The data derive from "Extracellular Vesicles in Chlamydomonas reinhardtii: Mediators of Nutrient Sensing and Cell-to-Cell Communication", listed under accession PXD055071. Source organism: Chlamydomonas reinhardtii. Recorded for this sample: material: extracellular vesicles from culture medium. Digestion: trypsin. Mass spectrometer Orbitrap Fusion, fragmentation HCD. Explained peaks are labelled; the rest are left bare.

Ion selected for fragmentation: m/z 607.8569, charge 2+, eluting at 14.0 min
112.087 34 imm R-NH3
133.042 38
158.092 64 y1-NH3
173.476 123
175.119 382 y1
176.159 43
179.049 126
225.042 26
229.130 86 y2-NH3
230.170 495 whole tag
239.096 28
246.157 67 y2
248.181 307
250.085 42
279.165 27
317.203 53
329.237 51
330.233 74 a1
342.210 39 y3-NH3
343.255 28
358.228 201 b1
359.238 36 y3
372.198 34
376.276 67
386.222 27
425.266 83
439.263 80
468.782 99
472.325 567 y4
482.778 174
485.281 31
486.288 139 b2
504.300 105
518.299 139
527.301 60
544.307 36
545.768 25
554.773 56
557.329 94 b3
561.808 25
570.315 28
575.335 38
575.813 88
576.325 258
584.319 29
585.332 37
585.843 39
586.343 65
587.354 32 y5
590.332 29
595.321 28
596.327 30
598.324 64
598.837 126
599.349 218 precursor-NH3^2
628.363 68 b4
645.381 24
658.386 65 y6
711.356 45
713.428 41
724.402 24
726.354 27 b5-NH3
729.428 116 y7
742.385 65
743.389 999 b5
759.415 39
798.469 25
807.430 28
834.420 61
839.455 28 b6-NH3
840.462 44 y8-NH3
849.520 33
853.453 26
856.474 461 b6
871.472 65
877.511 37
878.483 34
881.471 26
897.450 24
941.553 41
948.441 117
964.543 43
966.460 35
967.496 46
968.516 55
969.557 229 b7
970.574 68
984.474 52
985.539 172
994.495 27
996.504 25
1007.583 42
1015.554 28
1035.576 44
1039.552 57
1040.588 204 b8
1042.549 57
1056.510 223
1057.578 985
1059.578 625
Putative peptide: (tmt)-QQAADLIAR - 99%
Chemical formula: C49[13C]4H92N15[15N]O16
Monoisotopic mass: 1213.6982 Da
Precursor mass error: +0.9 ppm
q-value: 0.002
Protein: Uncharacterized protein (CHLRE_12g494100v5, A0A2K3D1T9)
Protein positions: 951-959
Order taken from the database: none